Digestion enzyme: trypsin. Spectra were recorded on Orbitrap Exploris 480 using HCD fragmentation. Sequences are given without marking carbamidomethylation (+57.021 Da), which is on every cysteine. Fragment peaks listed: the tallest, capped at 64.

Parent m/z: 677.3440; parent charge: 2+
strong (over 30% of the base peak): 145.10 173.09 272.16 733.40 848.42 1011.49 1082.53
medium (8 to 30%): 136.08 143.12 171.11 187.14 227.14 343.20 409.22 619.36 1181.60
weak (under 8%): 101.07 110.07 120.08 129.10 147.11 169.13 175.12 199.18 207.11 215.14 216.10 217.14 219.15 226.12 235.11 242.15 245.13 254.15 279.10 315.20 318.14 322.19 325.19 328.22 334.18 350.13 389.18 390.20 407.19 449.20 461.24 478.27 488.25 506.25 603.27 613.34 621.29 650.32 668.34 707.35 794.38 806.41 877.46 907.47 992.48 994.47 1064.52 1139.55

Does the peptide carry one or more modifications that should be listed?
No.

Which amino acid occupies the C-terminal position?
Arginine [R].

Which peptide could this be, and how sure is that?
  TAVAYDGGPISFR (99%)

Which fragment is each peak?
b2 (173.09), y10 (1082.53), y9 (1011.49), y8 (848.42), y7 (733.40), b3 (272.16), a2 (145.10), b4 (343.20), y11 (1181.60), int(AV) (171.11), imm. Y (136.08), y5 (619.36), y3 (409.22), int(AV-28) (143.12), y1 (175.12), int(AY-28) (207.11), b4-18 (325.19), y2 (322.19), imm. F (120.08), int(AY) (235.11), int(YD) (279.10), a4 (315.20), int(AVA) (242.15), int(AYD) (350.13), int(VAYD) (449.20), b3-18 (254.15), y9-17 (994.47), y10-18 (1064.52), b6 (621.29), precursor-18^2 (668.34), b6-18 (603.27), b5-18 (488.25), int(VAY) (334.18)
Looks chimeric with: NTFDAVQEFGAR/2 at m/z 677.82, with b2 (216.10), y6 (707.35), y7 (806.41), y9 (992.48), y10 (1139.55)